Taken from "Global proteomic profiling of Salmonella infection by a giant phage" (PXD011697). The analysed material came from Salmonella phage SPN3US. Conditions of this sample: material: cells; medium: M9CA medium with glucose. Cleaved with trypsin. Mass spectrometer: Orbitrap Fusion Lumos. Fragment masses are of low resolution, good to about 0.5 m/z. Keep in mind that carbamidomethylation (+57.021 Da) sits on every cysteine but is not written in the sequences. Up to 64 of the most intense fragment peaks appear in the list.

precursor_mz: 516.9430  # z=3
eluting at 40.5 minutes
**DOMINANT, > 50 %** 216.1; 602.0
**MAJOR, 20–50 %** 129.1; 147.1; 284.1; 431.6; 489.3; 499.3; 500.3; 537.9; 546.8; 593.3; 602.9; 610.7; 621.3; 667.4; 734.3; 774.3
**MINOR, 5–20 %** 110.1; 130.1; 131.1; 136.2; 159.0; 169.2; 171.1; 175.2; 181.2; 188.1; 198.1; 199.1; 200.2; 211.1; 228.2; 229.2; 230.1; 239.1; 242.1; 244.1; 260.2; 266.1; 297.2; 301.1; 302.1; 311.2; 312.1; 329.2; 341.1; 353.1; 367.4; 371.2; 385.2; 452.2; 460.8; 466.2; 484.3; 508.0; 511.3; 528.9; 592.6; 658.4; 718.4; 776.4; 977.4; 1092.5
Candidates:
- TNIQDGSVLHVTHK	99%
Bonds covered: 11 of 13; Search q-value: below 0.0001; Neutral mass: 1547.807 Da; Stretches of unproven order: T1-N2, S7-V8
Matched peaks:
H immonium: 110.1
y1-H2O: 129.1
y1: 147.1
a2: 188.1
b2-H2O: 198.1
b2-NH3: 199.1
b2: 216.1
y2-H2O: 266.1
y2: 284.1
a3: 301.1
y5^2 or b3-H2O: 311.2
b3: 329.2
y3: 385.2
y8^2: 460.8
y4-H2O: 466.2
y4: 484.3
y9^2: 489.3
precursor-H2O^3: 511.3
y10-H2O^2: 537.9
y10^2: 546.8
y11-H2O^2: 602.0
y11^2: 610.7
y5: 621.3
y12-H2O^2: 658.4
y12^2: 667.4
y6: 734.3
y9: 977.4
y10: 1092.5